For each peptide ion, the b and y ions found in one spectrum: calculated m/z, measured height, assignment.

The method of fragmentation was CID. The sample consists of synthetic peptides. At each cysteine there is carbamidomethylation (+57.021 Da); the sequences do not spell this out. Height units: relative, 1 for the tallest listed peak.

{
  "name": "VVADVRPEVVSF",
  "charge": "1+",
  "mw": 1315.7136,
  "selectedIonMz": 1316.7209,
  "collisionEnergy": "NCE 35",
  "peaks": [[640.3777,0.030,"b6"],[677.3505,0.010,"y6"],[833.4516,0.020,"y7"],[866.4730,0.030,"b8"],[932.5200,1.000,"y8"],[1047.5470,0.010,"y9"],[1064.6099,0.010,"b10"],[1151.6418,0.040,"b11"]]
}

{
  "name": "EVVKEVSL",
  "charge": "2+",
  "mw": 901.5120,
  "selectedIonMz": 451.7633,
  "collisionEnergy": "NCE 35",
  "peaks": [[132.1019,0.098,"y1"],[219.1339,1.000,"y2"],[228.6445,0.024,"b4++"],[229.1183,0.073,"b2"],[318.2024,0.049,"y3"],[328.1867,0.024,"b3"],[337.7078,0.134,"y6++"],[575.3399,0.451,"y5"],[674.4083,0.207,"y6"],[684.3926,0.061,"b6"],[771.4247,0.061,"b7"]]
}

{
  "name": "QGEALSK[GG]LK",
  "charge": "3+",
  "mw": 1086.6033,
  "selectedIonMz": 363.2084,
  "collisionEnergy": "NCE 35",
  "peaks": [[147.1128,0.050,"y1"],[251.6710,0.050,"y3++"],[260.1969,0.180,"y2"],[295.1870,0.500,"y4++"],[315.1299,0.010,"b3"],[351.7291,1.000,"y5++"],[386.1670,0.130,"b4"],[387.2476,0.100,"y6++"],[414.7141,0.010,"b7++"],[471.2562,0.020,"b8++"],[480.2797,0.020,"y8++"],[499.2511,0.070,"b5"],[502.3347,0.110,"y3"],[586.2831,0.010,"b6"],[589.3668,0.290,"y4"]]
}

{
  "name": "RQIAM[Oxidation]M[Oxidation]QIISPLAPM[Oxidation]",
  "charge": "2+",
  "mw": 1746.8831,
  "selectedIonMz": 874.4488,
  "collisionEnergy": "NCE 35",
  "peaks": [[263.1060,0.260,"y2"],[334.1431,0.080,"y3"],[469.2881,0.020,"b4"],[544.2800,0.250,"y5"],[602.8125,0.010,"b10++"],[616.3235,0.010,"b5"],[631.3120,0.270,"y6"],[651.3389,0.020,"b11++"],[707.8809,0.160,"b12++"],[743.3995,0.310,"b13++"],[744.3961,0.050,"y7"],[763.3589,0.010,"b6"],[791.9258,0.060,"b14++"],[857.4801,0.040,"y8"],[891.4175,0.020,"b7"],[1004.5016,0.110,"b8"],[1117.5857,0.500,"b9"],[1204.6177,0.480,"b10"],[1350.6466,0.020,"y12"],[1414.7545,0.170,"b12"],[1485.7916,1.000,"b13"]]
}

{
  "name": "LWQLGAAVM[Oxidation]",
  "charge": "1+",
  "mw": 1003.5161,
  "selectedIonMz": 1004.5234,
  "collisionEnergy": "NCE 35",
  "peaks": [[407.1959,0.020,"y4"],[428.2292,0.050,"b3"],[464.2173,0.080,"y5"],[541.3133,0.060,"b4"],[577.3014,0.160,"y6"],[598.3348,0.060,"b5"],[669.3719,0.220,"b6"],[705.3600,0.140,"y7"],[740.4090,0.540,"b7"],[839.4774,1.000,"b8"],[891.4393,0.010,"y8"]]
}

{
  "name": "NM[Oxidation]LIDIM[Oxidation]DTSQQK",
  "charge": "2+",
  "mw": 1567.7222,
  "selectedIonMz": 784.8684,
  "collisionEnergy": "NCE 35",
  "peaks": [[262.0856,0.180,"b2"],[275.1714,0.030,"y2"],[375.1697,0.310,"b3"],[403.2299,0.020,"y3"],[488.2537,0.230,"b4"],[490.2620,0.130,"y4"],[541.2451,0.010,"y9++"],[591.3097,0.110,"y5"],[603.2807,0.140,"b5"],[654.3292,0.030,"y11++"],[706.3366,0.160,"y6"],[716.3647,0.110,"b6"],[727.8469,0.060,"y12++"],[853.3720,0.360,"y7"],[863.4001,0.060,"b7"],[966.4561,0.200,"y8"],[978.4271,0.060,"b8"],[1079.4747,0.070,"b9"],[1081.4830,1.000,"y9"],[1166.5068,0.030,"b10"],[1194.5671,0.340,"y10"],[1294.5653,0.050,"b11"],[1307.6511,0.260,"y11"],[1422.6239,0.060,"b12"]]
}

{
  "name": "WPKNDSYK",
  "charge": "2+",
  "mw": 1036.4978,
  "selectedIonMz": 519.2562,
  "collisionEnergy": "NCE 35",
  "peaks": [[256.6212,0.100,"y4++"],[284.1393,0.200,"b2"],[310.1761,0.050,"y2"],[377.6901,1.000,"y6++"],[397.2082,0.700,"y3"],[426.2165,0.500,"y7++"],[446.2034,0.100,"b7++"],[512.2351,0.100,"y4"],[626.2780,0.800,"y5"],[641.3042,0.450,"b5"],[728.3362,0.050,"b6"],[754.3730,0.550,"y6"],[851.4258,0.650,"y7"],[891.3995,0.350,"b7"]]
}

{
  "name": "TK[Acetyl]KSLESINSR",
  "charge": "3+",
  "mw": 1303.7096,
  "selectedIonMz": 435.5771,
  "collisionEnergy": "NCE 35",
  "peaks": [[175.1190,0.020,"y1"],[188.6006,0.070,"y3++"],[200.6314,0.090,"b3++"],[244.1474,0.020,"b4++"],[245.1426,0.070,"y4++"],[262.1510,0.100,"y2"],[288.6586,0.170,"y5++"],[300.6894,0.130,"b5++"],[353.1799,0.060,"y6++"],[365.2107,0.690,"b6++"],[376.1939,1.000,"y3"],[400.2554,0.160,"b3"],[408.7267,0.180,"b7++"],[409.7220,0.030,"y7++"],[453.2380,0.020,"y8++"],[465.2687,0.190,"b8++"],[487.2875,0.030,"b4"],[489.2780,0.250,"y4"],[517.2855,0.020,"y9++"],[522.2902,0.060,"b9++"],[565.8062,0.040,"b10++"],[576.3100,0.780,"y5"],[600.3715,0.140,"b5"],[602.3383,0.020,"y10++"],[705.3526,0.130,"y6"],[729.4141,0.230,"b6"],[816.4462,0.110,"b7"]]
}

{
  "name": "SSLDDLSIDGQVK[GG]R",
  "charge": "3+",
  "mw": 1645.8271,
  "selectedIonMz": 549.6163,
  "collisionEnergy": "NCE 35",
  "peaks": [[175.0713,0.090,"b2"],[258.6663,0.020,"y3++"],[288.1554,0.010,"b3"],[351.2063,0.100,"y5++"],[403.1823,0.040,"b4"],[408.7198,0.070,"y6++"],[417.2568,0.100,"y2"],[465.2618,0.070,"y7++"],[508.7778,0.130,"y8++"],[516.3253,0.100,"y3"],[518.2093,0.060,"b5"],[565.3198,0.110,"y9++"],[622.8333,0.240,"y10++"],[631.2933,0.050,"b6"],[644.3839,0.030,"y4"],[680.3468,0.570,"y11++"],[701.4053,0.090,"y5"],[718.3254,0.050,"b7"],[736.8888,1.000,"y12++"],[780.4048,0.090,"y13++"],[816.4323,0.060,"y6"],[929.5163,0.020,"y7"],[946.4364,0.020,"b9"]]
}

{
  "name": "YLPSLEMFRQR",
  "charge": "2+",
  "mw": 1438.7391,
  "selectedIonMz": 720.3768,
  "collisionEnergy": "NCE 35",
  "peaks": [[277.1547,0.050,"b2"],[303.1775,0.060,"y2"],[369.1974,0.050,"y5++"],[374.2074,0.030,"b3"],[433.7187,0.050,"y6++"],[459.2786,0.040,"y3"],[461.2395,0.050,"b4"],[490.2607,0.050,"y7++"],[533.7767,0.030,"y8++"],[569.2917,0.030,"b9++"],[582.3032,1.000,"y9++"],[606.3470,0.050,"y4"],[633.3210,0.070,"b10++"],[638.8452,0.160,"y10++"],[703.3661,0.190,"b6"],[737.3875,0.140,"y5"],[834.4066,0.020,"b7"],[866.4301,0.060,"y6"],[979.5142,0.020,"y7"],[981.4750,0.030,"b8"],[1066.5463,0.040,"y8"],[1137.5762,0.090,"b9"],[1163.5990,0.130,"y9"],[1265.6348,0.160,"b10"]]
}

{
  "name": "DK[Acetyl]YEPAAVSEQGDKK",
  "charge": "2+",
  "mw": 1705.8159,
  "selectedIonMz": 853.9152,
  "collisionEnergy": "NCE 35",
  "peaks": [[275.2078,0.030,"y2"],[286.1397,0.110,"b2"],[390.2347,0.010,"y3"],[447.2562,0.020,"y4"],[449.2031,0.210,"b3"],[516.7697,0.010,"y10++"],[565.2960,0.080,"y11++"],[575.3148,0.040,"y5"],[578.2457,0.100,"b4"],[629.8173,0.020,"y12++"],[630.7908,0.010,"b11++"],[704.3574,0.030,"y6"],[711.3490,0.130,"y13++"],[746.3356,0.030,"b6"],[791.3893,0.230,"y7"],[796.4017,0.430,"y14++"],[817.3727,0.060,"b7"],[890.4578,0.120,"y8"],[916.4411,0.110,"b8"],[961.4949,0.100,"y9"],[1003.4731,0.010,"b9"],[1032.5320,0.030,"y10"],[1129.5848,1.000,"y11"],[1132.5157,0.020,"b10"],[1258.6273,0.190,"y12"],[1260.5742,0.020,"b11"],[1421.6907,0.130,"y13"],[1432.6227,0.070,"b13"]]
}

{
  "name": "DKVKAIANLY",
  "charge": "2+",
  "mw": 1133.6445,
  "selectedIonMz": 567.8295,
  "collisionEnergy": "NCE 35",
  "peaks": [[182.0812,0.176,"y1"],[244.1292,0.187,"b2"],[271.6685,0.022,"b5++"],[295.1652,0.472,"y2"],[343.1976,0.275,"b3"],[396.7343,0.022,"y7++"],[409.2082,0.077,"y3"],[420.7505,0.220,"b8++"],[446.2686,0.121,"y8++"],[471.2926,0.198,"b4"],[477.2926,1.000,"b9++"],[480.2453,0.275,"y4"],[510.3160,0.363,"y9++"],[542.3297,0.132,"b5"],[593.3293,0.066,"y5"],[655.4138,0.791,"b6"],[664.3665,0.143,"y6"],[726.4509,0.406,"b7"],[792.4614,0.330,"y7"],[840.4938,0.703,"b8"],[891.5298,0.417,"y8"],[953.5778,0.264,"b9"]]
}

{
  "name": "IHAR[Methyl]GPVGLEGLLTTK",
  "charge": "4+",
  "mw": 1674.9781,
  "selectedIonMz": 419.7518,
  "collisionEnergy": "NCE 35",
  "peaks": [[231.6497,0.150,"y4++"],[248.1605,0.030,"y2"],[288.1918,0.040,"y5++"],[305.8556,0.030,"b9+++"],[316.7025,0.110,"y6++"],[349.2082,0.480,"y3"],[367.8770,0.090,"b11+++"],[373.2270,0.020,"b7++"],[381.2238,0.030,"y7++"],[401.7378,0.120,"b8++"],[405.5717,0.290,"b12+++"],[437.7658,0.020,"y8++"],[443.2664,0.170,"b13+++"],[458.2798,0.270,"b9++"],[462.2922,0.410,"y4"],[476.9489,0.050,"b14+++"],[510.6315,0.010,"b15+++"],[521.6386,0.030,"y15+++"],[522.8011,0.280,"b10++"],[551.3118,1.000,"b11++"],[575.3763,0.030,"y5"],[607.8538,0.410,"b12++"],[632.3978,0.130,"y6"],[664.3959,0.010,"b13++"]]
}